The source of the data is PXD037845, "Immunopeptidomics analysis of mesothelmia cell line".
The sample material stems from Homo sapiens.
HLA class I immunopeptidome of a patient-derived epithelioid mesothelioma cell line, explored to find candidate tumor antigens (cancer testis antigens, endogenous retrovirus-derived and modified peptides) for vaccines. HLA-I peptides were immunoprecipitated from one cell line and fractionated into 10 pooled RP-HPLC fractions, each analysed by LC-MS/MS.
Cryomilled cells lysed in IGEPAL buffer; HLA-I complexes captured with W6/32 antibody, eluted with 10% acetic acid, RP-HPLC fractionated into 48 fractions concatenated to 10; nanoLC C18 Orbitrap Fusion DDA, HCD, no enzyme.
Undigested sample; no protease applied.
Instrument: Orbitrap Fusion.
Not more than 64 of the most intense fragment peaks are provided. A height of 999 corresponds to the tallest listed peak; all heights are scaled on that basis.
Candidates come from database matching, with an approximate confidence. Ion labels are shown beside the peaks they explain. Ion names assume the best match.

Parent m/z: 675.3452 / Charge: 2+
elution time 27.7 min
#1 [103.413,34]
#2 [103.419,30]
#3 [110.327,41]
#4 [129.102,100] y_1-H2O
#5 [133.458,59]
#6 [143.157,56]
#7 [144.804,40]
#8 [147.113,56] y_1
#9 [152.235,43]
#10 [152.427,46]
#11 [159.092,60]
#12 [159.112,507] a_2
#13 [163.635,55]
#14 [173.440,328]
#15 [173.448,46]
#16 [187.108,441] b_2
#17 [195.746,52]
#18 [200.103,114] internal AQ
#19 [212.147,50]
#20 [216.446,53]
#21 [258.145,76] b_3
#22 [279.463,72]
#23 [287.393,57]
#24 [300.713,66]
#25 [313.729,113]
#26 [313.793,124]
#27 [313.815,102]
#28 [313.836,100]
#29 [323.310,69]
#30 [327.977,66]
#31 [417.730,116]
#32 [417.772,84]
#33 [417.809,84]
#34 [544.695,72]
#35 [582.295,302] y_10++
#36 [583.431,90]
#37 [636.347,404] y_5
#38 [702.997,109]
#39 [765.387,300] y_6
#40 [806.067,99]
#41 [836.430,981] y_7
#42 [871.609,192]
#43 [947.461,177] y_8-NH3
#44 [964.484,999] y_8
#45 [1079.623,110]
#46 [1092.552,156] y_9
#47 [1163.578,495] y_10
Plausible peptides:
#1 SVAQQAEGRFEK	high
Modified residues: none
Chemical formula: C57H92N18O20
Mass error: +1.7 ppm
Backbone bonds with an ion: 7 of 11
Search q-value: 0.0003
Protein's organism: Homo sapiens
Residues whose order the peaks leave open: S1-V2, G8-E11